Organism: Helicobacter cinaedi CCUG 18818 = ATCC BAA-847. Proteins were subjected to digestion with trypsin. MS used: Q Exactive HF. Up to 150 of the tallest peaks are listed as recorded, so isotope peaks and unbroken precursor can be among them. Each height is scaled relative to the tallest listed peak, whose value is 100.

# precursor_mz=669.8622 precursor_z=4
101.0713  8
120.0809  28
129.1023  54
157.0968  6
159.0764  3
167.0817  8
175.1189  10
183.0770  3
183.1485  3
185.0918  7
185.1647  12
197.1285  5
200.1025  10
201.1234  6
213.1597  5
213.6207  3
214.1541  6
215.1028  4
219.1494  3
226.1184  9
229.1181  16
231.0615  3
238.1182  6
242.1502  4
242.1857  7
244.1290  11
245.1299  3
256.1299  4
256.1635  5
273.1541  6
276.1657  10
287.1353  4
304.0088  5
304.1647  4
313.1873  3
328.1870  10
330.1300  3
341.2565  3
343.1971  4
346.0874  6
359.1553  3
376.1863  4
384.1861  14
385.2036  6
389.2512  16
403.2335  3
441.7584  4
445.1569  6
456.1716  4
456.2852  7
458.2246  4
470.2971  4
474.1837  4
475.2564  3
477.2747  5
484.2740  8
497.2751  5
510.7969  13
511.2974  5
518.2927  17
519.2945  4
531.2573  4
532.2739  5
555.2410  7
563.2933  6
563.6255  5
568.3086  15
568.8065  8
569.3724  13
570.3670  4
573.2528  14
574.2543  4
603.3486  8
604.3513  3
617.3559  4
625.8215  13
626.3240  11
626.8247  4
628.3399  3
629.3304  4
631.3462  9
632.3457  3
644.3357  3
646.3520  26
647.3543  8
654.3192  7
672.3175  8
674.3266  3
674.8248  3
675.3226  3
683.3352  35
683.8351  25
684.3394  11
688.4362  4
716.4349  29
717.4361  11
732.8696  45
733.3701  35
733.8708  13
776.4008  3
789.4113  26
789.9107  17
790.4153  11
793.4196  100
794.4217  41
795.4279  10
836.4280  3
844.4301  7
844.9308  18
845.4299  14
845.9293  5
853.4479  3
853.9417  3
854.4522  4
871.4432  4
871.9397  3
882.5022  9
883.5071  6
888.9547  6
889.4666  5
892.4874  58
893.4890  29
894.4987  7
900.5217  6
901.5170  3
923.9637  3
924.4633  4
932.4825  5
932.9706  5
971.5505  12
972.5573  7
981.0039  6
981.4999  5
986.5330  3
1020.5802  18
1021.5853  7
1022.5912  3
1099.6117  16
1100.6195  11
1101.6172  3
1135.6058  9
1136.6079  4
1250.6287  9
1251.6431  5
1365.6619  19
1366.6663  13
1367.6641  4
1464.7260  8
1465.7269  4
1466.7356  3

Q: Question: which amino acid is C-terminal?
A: Residue: arginine (R).

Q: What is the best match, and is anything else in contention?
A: IKVEVFPSAQLVDDDKVFQELTR (confidence 99%)

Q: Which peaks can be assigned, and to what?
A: 101.0713 is imm. Q, 120.0809 is imm. F, 157.0968 is internal PS-CO, 159.0764 is internal SA, 167.0817 is internal PS-H2O, 175.1189 is y_1, 185.0918 is internal PS, 185.1647 is internal LV-CO, 200.1025 is internal AQ, 201.1234 is internal VE-CO, 213.1597 is internal LV, 214.1541 is internal QL-CO, 215.1028 is internal VD, 229.1181 is internal VE, 231.0615 is internal DD, 238.1182 is internal PSA-H2O, 242.1502 is internal QL, 242.1857 is b_2, 244.1290 is internal DK, 245.1299 is internal FP, 256.1299 is internal PSA, 276.1657 is y_2, 287.1353 is internal SAQ, 313.1873 is internal AQL, 328.1870 is internal VEV, 330.1300 is internal VDD, 341.2565 is b_3, 343.1971 is internal DKV, 346.0874 is internal DDD, 359.1553 is internal DDK, 376.1863 is internal EVF, 384.1861 is internal PSAQ, 389.2512 is y_3, 441.7584 is b_8-H2O^2+, 445.1569 is internal VDDD, 458.2246 is internal DDKV, 470.2971 is b_4, 474.1837 is internal DDDK, 475.2564 is internal VEVF, 477.2747 is b_9-H2O^2+, 497.2751 is internal PSAQL, 510.7969 is y_8^2+, 511.2974 is y_8^2+ isotope, 518.2927 is y_4, 519.2945 is y_4 isotope, 568.3086 is y_9^2+, 568.8065 is y_9^2+ isotope, 569.3724 is b_5, 625.8215 is y_10^2+, 626.3240 is y_10^2+ isotope, 626.8247 is y_10^2+ 2nd isotope, 628.3399 is y_5-H2O, 629.3304 is y_5-NH3, 646.3520 is y_5, 647.3543 is y_5 isotope, 674.3266 is y_11-H2O^2+, 674.8248 is y_11-NH3^2+, 675.3226 is y_11-NH3^2+ isotope, 683.3352 is y_11^2+, 683.8351 is y_11^2+ isotope, 684.3394 is y_11^2+ 2nd isotope, 688.4362 is a_6, 716.4349 is b_6, 717.4361 is b_6 isotope, 732.8696 is y_12^2+, 733.3701 is y_12^2+ isotope, 733.8708 is y_12^2+ 2nd isotope, 776.4008 is y_6-NH3, 789.4113 is y_13^2+, 789.9107 is y_13^2+ isotope, 790.4153 is y_13^2+ 2nd isotope, 793.4196 is y_6, 794.4217 is y_6 isotope, 795.4279 is y_6 2nd isotope, 844.4301 is y_14-H2O^2+, 844.9308 is y_14-NH3^2+, 845.4299 is y_14-NH3^2+ isotope, 845.9293 is y_14-NH3^2+ 2nd isotope, 853.4479 is y_14^2+, 882.5022 is b_8-H2O, 883.5071 is b_8-H2O isotope, 888.9547 is y_15^2+, 892.4874 is y_7, 893.4890 is y_7 isotope, 894.4987 is y_7 2nd isotope, 900.5217 is b_8, 901.5170 is b_8 isotope, 923.9637 is y_16-NH3^2+, 924.4633 is y_16-NH3^2+ isotope, 932.4825 is y_16^2+, 971.5505 is b_9, 972.5573 is b_9 isotope, 981.0039 is y_17^2+, 981.4999 is y_17^2+ isotope, 1020.5802 is y_8, 1021.5853 is y_8 isotope, 1022.5912 is y_8 2nd isotope, 1099.6117 is b_10, 1100.6195 is b_10 isotope, 1101.6172 is b_10 2nd isotope, 1135.6058 is y_9, 1136.6079 is y_9 isotope, 1250.6287 is y_10, 1365.6619 is y_11, 1366.6663 is y_11 isotope, 1367.6641 is y_11 2nd isotope, 1464.7260 is y_12, 1465.7269 is y_12 isotope, 1466.7356 is y_12 2nd isotope

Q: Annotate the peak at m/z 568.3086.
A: m/z 568.3086 is assigned as y_9^2+, that is, the last 9 residues (DKVFQELTR), charge 2+.